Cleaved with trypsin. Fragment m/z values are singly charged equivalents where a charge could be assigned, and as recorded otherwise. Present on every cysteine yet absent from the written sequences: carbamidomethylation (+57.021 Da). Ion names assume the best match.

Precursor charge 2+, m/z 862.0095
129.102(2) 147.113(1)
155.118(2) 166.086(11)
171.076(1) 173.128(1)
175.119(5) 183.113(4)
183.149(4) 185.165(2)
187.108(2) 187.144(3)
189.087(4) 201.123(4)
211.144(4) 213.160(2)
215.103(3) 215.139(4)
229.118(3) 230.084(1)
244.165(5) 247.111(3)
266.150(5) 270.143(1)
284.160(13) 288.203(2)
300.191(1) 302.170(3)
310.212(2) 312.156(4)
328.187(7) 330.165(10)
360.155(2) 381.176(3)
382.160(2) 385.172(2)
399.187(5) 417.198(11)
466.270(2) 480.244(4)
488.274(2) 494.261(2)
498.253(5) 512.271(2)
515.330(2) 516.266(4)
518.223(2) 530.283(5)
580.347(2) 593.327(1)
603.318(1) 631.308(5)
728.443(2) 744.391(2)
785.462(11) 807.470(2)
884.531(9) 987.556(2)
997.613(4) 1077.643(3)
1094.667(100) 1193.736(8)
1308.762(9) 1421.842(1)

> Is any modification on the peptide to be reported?
No, none to report.

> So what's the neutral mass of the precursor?
1722.004 Da = 2 × (m/z − 1.00728).

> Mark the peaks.
175.119 y1, 288.203 y2, 515.330 y4, 728.443 y6, 785.462 y7, 884.531 y8, 997.613 y9, 1094.667 y10, 1193.736 y11, 1308.762 y12, 1421.842 y13, 201.123 b2, 302.170 b3, 530.283 b5, 1077.643 y10-NH3, 183.113 b2-H2O, 284.160 b3-H2O, 512.271 b5-H2O, 173.128 a2, 171.076 internal-ST-H2O, 183.149 internal-PI-CO, 185.165 internal-IV-CO, 187.108 internal-DV-CO, 187.144 internal-TL-CO, 189.087 internal-ST, 211.144 internal-PI, 213.160 internal-IV, 215.103 internal-DV, 215.139 internal-TL, 229.118 internal-LD, 310.212 internal-VPI, 312.156 internal-DVP, 328.187 internal-LDV, 330.165 internal-TLD, 417.198 internal-STLD, 580.347 internal-PIVGNV

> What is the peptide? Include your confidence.
ISTLDVPIVGNVNILR
Estimated probability: 0.99